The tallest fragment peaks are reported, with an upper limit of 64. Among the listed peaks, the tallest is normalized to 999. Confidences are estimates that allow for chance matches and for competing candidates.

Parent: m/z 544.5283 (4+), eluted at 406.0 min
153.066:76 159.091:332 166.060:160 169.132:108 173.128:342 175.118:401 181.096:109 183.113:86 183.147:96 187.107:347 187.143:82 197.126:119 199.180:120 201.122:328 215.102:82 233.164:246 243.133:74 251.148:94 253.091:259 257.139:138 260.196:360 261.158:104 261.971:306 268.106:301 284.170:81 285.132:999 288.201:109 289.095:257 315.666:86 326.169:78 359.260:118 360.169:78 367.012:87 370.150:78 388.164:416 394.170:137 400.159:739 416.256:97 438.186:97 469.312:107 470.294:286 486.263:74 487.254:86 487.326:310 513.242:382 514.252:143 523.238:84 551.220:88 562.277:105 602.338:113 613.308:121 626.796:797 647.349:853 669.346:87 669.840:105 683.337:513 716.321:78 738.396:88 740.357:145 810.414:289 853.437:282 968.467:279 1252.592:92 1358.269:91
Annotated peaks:
  243.13 int EL
  253.09 int HD
  257.14 a2
  260.20 y2
  285.13 b2
  289.10 int C(cam)Q
  315.67 y5-NH3++
  326.17 int DLP
  359.26 y3
  388.16 int C(cam)QV
  400.16 b3
  469.31 y4-H2O
  470.29 y4-NH3
  487.33 y4
  513.24 b4
  562.28 b9++
  626.80 b10++
  647.35 y5
  683.34 b11++
  740.36 int PELRDE
  810.41 y6
  1252.59 b10
Likeliest peptide: FHDLPELRDEIYC(cam)QVIK
Match confidence: secure, 99%
Modified residues: carbamidomethylation on C13
Share of listed intensity explained: 54%
Backbone bonds with an ion: 10 of 16
Protein: Unconventional myosin-X (TRIADDRAFT_54062, B3RR02)
Residues: 1065-1081

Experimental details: Species of origin: Trichoplax sp. H2. Sample conditions: material: whole animals. Proteins were cut into peptides with trypsin. Fragmentation was carried out by HCD, with Q Exactive as the instrument.